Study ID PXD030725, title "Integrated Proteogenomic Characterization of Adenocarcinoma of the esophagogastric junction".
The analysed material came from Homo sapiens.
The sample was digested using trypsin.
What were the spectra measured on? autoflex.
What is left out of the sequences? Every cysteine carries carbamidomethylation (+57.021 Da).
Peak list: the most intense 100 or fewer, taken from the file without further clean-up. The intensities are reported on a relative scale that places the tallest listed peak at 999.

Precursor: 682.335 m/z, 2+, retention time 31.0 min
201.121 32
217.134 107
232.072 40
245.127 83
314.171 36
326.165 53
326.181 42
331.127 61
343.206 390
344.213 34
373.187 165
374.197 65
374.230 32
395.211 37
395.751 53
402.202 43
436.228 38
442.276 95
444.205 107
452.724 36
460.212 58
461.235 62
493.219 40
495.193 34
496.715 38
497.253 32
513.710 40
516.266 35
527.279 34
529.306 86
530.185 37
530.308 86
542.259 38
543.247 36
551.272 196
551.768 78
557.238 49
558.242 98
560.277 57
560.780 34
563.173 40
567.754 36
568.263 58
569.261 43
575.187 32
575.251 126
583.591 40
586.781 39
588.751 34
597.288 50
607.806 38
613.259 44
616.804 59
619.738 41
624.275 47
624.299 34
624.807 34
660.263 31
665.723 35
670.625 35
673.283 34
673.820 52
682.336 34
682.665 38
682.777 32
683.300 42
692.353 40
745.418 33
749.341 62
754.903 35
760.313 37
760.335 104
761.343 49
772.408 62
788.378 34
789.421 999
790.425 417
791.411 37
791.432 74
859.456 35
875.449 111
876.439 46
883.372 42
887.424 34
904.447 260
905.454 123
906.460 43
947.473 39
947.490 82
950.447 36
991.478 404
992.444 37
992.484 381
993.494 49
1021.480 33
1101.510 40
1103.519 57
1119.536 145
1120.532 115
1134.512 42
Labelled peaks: 217.134 = a2; 245.127 = b2; 326.181 = y3-NH3; 343.206 = y3; 344.213 = y3 isotope; 373.187 = b3; 395.211 = y7++; 442.276 = y4; 444.205 = y8-NH3++; 452.724 = y8++; 460.212 = b4; 529.306 = y5; 551.272 = y10-H2O++; 557.238 = b5-H2O; 560.277 = y10++; 560.780 = y10++ isotope; 575.251 = b5; 607.806 = y11-H2O++; 616.804 = y11++; 673.820 = prec-NH3++; 682.336 = prec++; 789.421 = y7; 790.425 = y7 isotope; 791.432 = y7 2nd isotope; 887.424 = y8-NH3; 904.447 = y8; 905.454 = y8 isotope; 906.460 = y8 2nd isotope; 991.478 = y9; 992.484 = y9 isotope; 993.494 = y9 2nd isotope; 1101.510 = y10-H2O; 1119.536 = y10; 1120.532 = y10 isotope
Peptide: MLQSDPYSVPAR
Est. probability: 99%
Formula: C59H94N16O19S
Share of listed intensity explained: 62%
Bonds covered: 8 of 11
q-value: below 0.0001
Protein's organism: Homo sapiens
Neutral mass: 1362.655 Da
Cleavage: one end was not made by the enzyme
Residues the ladder does not order: P6-Y7, P10-R12